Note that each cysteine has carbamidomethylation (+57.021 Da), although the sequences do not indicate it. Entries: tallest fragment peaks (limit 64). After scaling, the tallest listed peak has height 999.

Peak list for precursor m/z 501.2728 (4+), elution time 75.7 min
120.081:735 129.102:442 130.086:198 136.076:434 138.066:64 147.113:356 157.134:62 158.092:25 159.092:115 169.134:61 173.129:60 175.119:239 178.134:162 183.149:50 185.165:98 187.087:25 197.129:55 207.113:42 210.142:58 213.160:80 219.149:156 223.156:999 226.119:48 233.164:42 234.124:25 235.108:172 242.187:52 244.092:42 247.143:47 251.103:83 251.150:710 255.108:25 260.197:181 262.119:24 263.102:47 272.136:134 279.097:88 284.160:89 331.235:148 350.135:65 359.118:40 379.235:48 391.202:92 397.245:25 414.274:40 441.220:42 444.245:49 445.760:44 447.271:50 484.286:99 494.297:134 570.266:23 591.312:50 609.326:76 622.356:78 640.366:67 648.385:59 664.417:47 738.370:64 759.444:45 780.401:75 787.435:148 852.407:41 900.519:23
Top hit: HIPVSLKDFINEDYAIK
Reliability: 99%
PTMs: none | Precursor error: +2.5 ppm | Matched intensity: 71% | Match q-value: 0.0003 | From protein: Lipoprotein, putative (TDE_1072, Q73NT0) | Measured neutral mass: 2001.062 Da
Peak annotations: {"y1": 147.11, "y2": 260.20, "y3": 331.24, "y4": 494.30, "y5": 609.33, "y6": 738.37, "y7": 852.41, "b2": 251.15, "b4": 447.27, "b8^2+": 445.76, "y1-H2O": 129.10, "y1-NH3": 130.09, "y2-H2O": 242.19, "y5-H2O": 591.31, "b7-H2O^2+": 379.24, "a2": 223.16, "internal PV-CO": 169.13, "internal PV": 197.13, "internal YA-CO": 207.11, "internal YA": 235.11, "internal NE": 244.09, "internal DY-CO": 251.10, "internal DF": 263.10, "internal DY": 279.10, "internal PVS": 284.16, "internal DYA": 350.14, "internal NED": 359.12, "internal IPVS": 397.25, "internal SLKD": 444.25, "internal PVSLKD": 640.37, "Imm-F": 120.08, "Imm-Y": 136.08}

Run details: The sample originates from Treponema denticola ATCC 35405. Sample conditions: strain: ATCC 35405. The sample was digested using trypsin. MS2 spectra: HCD, acquired on Q Exactive.